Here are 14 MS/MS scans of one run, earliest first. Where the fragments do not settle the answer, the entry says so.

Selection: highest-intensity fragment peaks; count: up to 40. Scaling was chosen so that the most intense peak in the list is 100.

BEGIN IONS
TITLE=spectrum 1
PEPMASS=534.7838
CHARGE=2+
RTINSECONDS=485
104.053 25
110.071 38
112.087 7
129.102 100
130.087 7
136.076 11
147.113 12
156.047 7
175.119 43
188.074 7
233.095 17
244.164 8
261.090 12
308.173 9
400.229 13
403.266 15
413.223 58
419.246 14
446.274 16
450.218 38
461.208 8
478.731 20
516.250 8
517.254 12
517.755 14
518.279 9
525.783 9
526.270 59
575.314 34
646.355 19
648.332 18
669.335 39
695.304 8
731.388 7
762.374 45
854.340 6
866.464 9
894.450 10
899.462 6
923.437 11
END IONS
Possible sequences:
- KDRPAYYR: very strong, 98%
Mods: none
Molecular formula: C48H73N15O13
Bonds covered: 4 of 7
Protein's organism: Akkermansia muciniphila
Interpreted peaks: 175.119 = y1; 669.335 = y5; 413.223 = y6++; 400.229 = b3; 731.388 = b6; 894.450 = b7; 923.437 = y7-NH3; 525.783 = prec-H2O++; 526.270 = prec-NH3++; 112.087 = imm. R-NH3; 136.076 = imm. Y

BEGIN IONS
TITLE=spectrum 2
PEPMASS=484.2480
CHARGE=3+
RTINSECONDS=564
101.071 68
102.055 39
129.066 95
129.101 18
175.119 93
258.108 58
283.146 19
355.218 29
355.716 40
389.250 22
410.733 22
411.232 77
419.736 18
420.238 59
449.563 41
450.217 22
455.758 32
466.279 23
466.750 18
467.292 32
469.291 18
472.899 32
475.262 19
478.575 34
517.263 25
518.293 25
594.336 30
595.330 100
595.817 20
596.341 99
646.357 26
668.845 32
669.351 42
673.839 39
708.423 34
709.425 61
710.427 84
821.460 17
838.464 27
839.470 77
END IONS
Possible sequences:
- NYRPHHQETIR: strong, 90%
Mods: none
Molecular formula: C62H95N23O18
Bonds covered: 5 of 10
Protein's organism: Akkermansia muciniphila
Interpreted peaks: 175.119 = y1; 389.250 = y3; 518.293 = y4; 646.357 = y5; 668.845 = y10++; 478.575 = prec-NH3+++; 101.071 = imm. Q; 102.055 = imm. E; 669.351 = y10++ isotope

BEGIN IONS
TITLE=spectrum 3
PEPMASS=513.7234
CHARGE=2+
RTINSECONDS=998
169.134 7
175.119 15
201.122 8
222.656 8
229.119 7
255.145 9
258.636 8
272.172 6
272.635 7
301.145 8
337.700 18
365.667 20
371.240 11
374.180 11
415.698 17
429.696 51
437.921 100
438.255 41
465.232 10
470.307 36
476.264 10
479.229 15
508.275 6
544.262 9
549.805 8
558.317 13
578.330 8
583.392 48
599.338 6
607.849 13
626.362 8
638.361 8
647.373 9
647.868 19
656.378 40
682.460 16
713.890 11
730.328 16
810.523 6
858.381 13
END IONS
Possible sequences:
- MNTEAWM[Oxidation]K: very weak, 30%
- M[Oxidation]NTEAWMK: very weak, 25%
The fragments leave the site open.
Interpreted peaks for the first candidate: no ion series assigned
Likely co-fragmented peptide: SRYHGEQVLVVPR, 3+, precursor 513.95. Ions: 175.119 = y1; 272.172 = y2; 371.240 = y3; 470.307 = y4; 544.262 = b4; 583.392 = y5; 682.460 = y6; 730.328 = b6; 810.523 = y7; 858.381 = b7

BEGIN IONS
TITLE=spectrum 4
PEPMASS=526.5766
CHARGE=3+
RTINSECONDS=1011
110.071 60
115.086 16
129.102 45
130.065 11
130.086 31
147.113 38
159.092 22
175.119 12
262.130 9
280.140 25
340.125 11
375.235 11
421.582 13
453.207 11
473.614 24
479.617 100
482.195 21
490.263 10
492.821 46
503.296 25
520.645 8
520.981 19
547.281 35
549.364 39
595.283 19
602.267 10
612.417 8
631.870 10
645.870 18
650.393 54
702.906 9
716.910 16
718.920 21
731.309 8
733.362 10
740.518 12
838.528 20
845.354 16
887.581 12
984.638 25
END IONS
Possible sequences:
- MRAENENWGDTVR: strong, 90%
Mods: none
Molecular formula: C64H100N22O23S
Bonds covered: 7 of 12
Protein's organism: Akkermansia muciniphila
Interpreted peaks: 175.119 = y1; 375.235 = y3; 490.263 = y4; 547.281 = y5; 733.362 = y6; 602.267 = b5; 731.309 = b6; 845.354 = b7; 159.092 = imm. W
Likely co-fragmented peptide: AAHSDIPFKRLPVK, 3+, precursor 526.98. Ions: 147.113 = y1; 280.140 = b3; 482.195 = b5; 595.283 = b6; 612.417 = y5; 887.581 = y7; 984.638 = y8

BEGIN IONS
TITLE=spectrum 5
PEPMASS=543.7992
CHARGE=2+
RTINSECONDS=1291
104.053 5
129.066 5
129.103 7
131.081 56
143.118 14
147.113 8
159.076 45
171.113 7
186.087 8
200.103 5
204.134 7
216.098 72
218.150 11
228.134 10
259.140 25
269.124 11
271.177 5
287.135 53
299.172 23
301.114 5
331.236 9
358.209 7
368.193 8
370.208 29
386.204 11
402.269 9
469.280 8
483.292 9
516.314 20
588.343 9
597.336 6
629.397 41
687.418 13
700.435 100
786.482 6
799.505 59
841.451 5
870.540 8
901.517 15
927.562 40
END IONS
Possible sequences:
- GQDVVNSIVR: strong, 90%
Mods: none
Molecular formula: C45H79N15O16
Bonds covered: 4 of 9
Protein's organism: Akkermansia muciniphila
Interpreted peaks: 588.343 = y5; 687.418 = y6; 786.482 = y7; 901.517 = y8; 186.087 = b2; 301.114 = b3
Likely co-fragmented peptide: SAGAVAINAIAK, 2+, precursor 543.32. Ions: 147.113 = y1; 159.076 = b2; 216.098 = b3; 218.150 = y2; 287.135 = b4; 331.236 = y3; 386.204 = b5; 402.269 = y4; 516.314 = y5; 629.397 = y6; 700.435 = y7; 799.505 = y8; 870.540 = y9; 927.562 = y10

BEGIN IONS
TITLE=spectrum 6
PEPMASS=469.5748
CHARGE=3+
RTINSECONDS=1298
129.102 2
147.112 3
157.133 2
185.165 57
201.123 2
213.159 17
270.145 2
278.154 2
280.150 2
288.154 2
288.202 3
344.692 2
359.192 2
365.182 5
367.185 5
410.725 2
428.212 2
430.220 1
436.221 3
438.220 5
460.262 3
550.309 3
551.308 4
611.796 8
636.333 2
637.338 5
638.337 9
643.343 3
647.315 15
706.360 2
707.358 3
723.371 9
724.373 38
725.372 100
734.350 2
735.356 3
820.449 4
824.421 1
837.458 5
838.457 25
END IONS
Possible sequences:
- IAYREMPEELR: strong, 90%
Mods: none
Molecular formula: C61H99N17O19S
Bonds covered: 4 of 10
Protein's organism: Akkermansia muciniphila
Interpreted peaks: 288.202 = y2; 643.343 = y5; 611.796 = y9++; 647.315 = y10++; 157.133 = a2

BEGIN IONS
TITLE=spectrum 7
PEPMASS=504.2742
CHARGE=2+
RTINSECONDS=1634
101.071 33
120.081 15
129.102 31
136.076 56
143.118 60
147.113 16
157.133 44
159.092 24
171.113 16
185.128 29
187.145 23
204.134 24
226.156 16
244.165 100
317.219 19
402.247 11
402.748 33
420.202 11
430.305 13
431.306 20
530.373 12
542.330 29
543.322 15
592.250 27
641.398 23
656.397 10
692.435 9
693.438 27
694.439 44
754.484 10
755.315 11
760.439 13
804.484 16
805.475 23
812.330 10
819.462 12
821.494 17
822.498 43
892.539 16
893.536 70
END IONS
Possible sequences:
- STYLDALPK: very strong, 99%
Mods: none
Molecular formula: C46H74N10O15
Bonds covered: 4 of 8
Protein's organism: Akkermansia muciniphila
Interpreted peaks: 147.113 = y1; 244.165 = y2; 656.397 = y6; 819.462 = y7; 129.102 = y1-H2O; 226.156 = y2-H2O; 136.076 = imm. Y
Likely co-fragmented peptide: KDKNGNFIWPGYGDNMR, 4+, precursor 503.74. Ions: 420.202 = y3; 592.250 = y5; 755.315 = y6; 812.330 = y7

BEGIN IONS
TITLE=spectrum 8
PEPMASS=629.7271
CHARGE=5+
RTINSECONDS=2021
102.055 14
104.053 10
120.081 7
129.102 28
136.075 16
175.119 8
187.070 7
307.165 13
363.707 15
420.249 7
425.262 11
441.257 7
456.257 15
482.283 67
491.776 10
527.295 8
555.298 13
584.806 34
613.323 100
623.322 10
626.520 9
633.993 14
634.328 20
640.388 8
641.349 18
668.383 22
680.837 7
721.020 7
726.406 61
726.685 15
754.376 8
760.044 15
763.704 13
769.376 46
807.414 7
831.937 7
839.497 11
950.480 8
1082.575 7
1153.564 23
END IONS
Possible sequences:
- RGQVNLKDAADIKNNFDYGGEILMGHLR: very strong, 99%
Mods: none
Molecular formula: C136H218N42O42S
Bonds covered: 18 of 27
Protein's organism: Akkermansia muciniphila
Interpreted peaks: 175.119 = y1; 425.262 = y3; 482.283 = y4; 613.323 = y5; 307.165 = y5++; 726.406 = y6; 363.707 = y6++; 839.497 = y7; 420.249 = y7++; 1082.575 = y10; 623.322 = y11++; 680.837 = y12++; 754.376 = y13++; 441.257 = b4; 555.298 = b5; 668.383 = b6; 456.257 = b8++; 491.776 = b9++; 527.295 = b10++; 584.806 = b11++; 641.349 = b12++; 950.480 = b17++; 633.993 = b17+++; 1153.564 = b21++; 769.376 = b21+++; 640.388 = a6; 187.070 = internal DA; 102.055 = imm. E; 104.053 = imm. M; 120.081 = imm. F; 136.075 = imm. Y; 634.328 = b17+++ isotope

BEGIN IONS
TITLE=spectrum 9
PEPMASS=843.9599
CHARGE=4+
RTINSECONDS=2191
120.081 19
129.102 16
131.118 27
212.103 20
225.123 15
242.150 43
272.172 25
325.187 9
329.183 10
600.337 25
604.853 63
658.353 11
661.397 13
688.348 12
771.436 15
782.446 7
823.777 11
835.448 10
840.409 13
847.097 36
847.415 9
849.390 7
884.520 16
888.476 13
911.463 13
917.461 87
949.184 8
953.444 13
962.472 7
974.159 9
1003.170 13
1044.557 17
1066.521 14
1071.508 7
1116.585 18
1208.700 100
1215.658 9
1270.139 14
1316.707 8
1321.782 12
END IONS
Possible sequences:
- LQSAEDAQGQPLRVDGSSVIIPNILLEKEPR: strong, 90%
Mods: none
Molecular formula: C146H246N42O49
Bonds covered: 8 of 30
Protein's organism: Akkermansia muciniphila
Interpreted peaks: 272.172 = y2; 658.353 = y5; 771.436 = y6; 884.520 = y7; 1208.700 = y10; 604.853 = y10++; 1321.782 = y11; 661.397 = y11++; 1044.557 = y29+++; 242.150 = b2; 329.183 = b3; 225.123 = b2-NH3; 212.103 = internal PN; 325.187 = internal IPN

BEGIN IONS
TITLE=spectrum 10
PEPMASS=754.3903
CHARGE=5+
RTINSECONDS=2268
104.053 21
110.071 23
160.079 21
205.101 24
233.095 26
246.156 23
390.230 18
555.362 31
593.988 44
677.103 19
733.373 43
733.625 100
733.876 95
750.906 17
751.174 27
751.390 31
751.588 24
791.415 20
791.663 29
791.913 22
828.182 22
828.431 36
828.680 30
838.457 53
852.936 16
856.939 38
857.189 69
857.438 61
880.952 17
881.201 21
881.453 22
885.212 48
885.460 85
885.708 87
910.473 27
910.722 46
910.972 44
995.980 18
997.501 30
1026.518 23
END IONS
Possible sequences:
- VIAPWRDPEFRQQFPGRTEMIAYAESHGIPIR: weak, 60%
Interpreted peaks: 555.362 = y5; 390.230 = y7++; 838.457 = b7; 104.053 = imm. M; 110.071 = imm. H

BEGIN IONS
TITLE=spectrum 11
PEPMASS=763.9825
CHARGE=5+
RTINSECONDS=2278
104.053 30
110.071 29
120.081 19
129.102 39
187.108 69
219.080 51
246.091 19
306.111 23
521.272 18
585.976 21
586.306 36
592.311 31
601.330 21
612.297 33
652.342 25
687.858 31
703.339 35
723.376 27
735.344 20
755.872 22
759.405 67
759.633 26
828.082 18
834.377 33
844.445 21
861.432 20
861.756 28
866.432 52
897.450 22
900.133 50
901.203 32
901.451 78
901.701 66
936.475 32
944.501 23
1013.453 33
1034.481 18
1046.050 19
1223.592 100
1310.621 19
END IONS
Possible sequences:
- DVDNALHEVIQTWGHKTPEEAAAYVADMKQHRR: weak, 60%
Interpreted peaks: 521.272 = y8++; 652.342 = y10++; 687.858 = y11++; 723.376 = y12++; 936.475 = y16++; 861.432 = y22+++; 187.108 = a2; 104.053 = imm. M; 110.071 = imm. H
Likely co-fragmented peptide: M[Oxidation]ASPLFMMVDSGAR, 2+, precursor 764.85. Ions: 219.080 = b2; 306.111 = b3; 735.344 = y7; 1013.453 = y9; 1223.592 = y11; 1310.621 = y12

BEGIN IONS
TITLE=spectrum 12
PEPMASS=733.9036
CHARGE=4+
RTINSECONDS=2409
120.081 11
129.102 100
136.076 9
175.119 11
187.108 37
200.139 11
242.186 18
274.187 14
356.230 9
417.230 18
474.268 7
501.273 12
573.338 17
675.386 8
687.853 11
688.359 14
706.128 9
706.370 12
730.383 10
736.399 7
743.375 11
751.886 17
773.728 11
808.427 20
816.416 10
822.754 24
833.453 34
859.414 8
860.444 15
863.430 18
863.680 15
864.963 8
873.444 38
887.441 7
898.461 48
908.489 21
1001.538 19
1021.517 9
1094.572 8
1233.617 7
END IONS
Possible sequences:
- LSLSIKDDRLASLKELEGMPYLDGLR: weak, 60%
Interpreted peaks: 175.119 = y1; 573.338 = y5; 736.399 = y6; 833.453 = y7; 417.230 = y7++; 1021.517 = y9; 751.886 = y13-H2O++; 808.427 = y14-H2O++; 136.076 = imm. Y

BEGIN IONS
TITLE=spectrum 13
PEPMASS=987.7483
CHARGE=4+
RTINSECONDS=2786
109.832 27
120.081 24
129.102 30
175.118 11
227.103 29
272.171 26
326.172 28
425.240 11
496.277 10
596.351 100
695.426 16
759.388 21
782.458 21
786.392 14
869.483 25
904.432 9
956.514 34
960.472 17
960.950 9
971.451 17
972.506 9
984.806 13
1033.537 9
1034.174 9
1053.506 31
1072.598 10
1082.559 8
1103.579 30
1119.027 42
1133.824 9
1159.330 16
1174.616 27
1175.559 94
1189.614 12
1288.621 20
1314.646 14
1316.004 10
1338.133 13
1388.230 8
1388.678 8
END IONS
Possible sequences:
- IMHLDSVNDEPAQREAIGEMLPEVVAFSSSVPLNPR: strong, 90%
Mods: none
Molecular formula: C171H275N47O56S2
Bonds covered: 16 of 35
Protein's organism: Akkermansia muciniphila
Interpreted peaks: 175.118 = y1; 272.171 = y2; 596.351 = y5; 695.426 = y6; 782.458 = y7; 869.483 = y8; 956.514 = y9; 1103.579 = y10; 1174.616 = y11; 1189.614 = y33+++; 960.472 = b17++; 1053.506 = b19++; 1119.027 = b20++; 1175.559 = b21++; 1288.621 = b23++; 1338.133 = b24++; 227.103 = internal EP; 326.172 = internal PEV; 425.240 = internal PEVV; 496.277 = internal PEVVA; 120.081 = imm. F

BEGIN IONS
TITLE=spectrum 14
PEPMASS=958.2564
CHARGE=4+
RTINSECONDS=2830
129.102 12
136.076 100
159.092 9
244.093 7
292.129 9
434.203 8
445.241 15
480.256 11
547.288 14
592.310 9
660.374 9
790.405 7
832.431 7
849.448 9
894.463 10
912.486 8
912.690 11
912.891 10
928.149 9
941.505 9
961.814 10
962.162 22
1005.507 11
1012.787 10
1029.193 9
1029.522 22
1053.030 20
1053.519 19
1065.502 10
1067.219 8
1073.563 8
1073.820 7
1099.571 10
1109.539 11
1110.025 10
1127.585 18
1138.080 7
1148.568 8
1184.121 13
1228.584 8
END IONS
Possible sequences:
- KHQDMLITFLNTLGIPHDGNGIVNELPETLDKEK: weak, 60%
Interpreted peaks: 480.256 = y8++; 1053.030 = y19++; 1138.080 = y21++; 129.102 = y1-H2O; 941.505 = y8-H2O; 592.310 = y10-H2O++; 1029.522 = b18-NH3++

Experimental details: Biological source: Akkermansia muciniphila ATCC BAA-835. Sample details: strain: MucT (ATCC BAA-835); material: cells; medium: basal medium; treatment: vehicle control; time: 21 h. enzyme=trypsin. Instrument = Orbitrap Exploris 480; fragmentation = HCD.